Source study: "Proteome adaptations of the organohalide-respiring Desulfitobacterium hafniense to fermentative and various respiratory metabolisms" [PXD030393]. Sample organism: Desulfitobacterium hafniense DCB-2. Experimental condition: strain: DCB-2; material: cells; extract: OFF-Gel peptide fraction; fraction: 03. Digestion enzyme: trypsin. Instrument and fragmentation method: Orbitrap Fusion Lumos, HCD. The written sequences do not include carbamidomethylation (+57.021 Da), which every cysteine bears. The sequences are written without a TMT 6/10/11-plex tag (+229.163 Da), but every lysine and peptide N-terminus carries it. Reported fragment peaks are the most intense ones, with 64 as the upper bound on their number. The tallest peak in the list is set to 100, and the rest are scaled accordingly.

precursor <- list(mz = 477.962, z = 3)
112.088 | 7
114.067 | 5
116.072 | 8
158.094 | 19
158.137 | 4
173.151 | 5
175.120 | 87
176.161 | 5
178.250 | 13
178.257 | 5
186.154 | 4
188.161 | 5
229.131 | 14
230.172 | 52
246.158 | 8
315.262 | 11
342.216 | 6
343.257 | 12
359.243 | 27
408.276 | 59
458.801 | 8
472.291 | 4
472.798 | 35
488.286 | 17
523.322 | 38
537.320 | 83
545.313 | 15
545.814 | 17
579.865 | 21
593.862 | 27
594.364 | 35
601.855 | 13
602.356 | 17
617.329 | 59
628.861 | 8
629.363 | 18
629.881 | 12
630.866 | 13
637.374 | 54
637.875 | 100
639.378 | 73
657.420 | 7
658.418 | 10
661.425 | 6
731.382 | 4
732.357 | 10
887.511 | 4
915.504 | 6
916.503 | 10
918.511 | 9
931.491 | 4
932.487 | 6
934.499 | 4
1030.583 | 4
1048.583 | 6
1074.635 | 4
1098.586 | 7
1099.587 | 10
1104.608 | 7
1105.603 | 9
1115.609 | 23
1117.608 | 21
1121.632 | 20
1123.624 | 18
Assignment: IKDEELAR (very strong, 99%)
Modified residues: only the fixed ones; Explained intensity: 49%; Backbone bonds with an ion: 7 of 7; Source protein: Alkaline-shock protein (Dhaf_3506, B8FQ63); Location: 123-130
Ion assignments: 175.120 y1 +R; 246.158 y2 +A; 359.243 y3 +L; 488.286 y4 +E; 617.329 y5 +E; 732.357 y6 +D; 545.313 y7++ +K; 343.257 b1 +I; 408.276 b3++ +KD; 472.798 b4++ +E; 537.320 b5++ +E; 593.862 b6++ +L; 158.094 y1-NH3; 229.131 y2-NH3; 342.216 y3-NH3; 315.262 a1; 731.382 KDEE internal; 112.088 R-NH3 immonium; 230.172 intact tag; 545.814 y7++ iso1; 594.364 b6++ iso1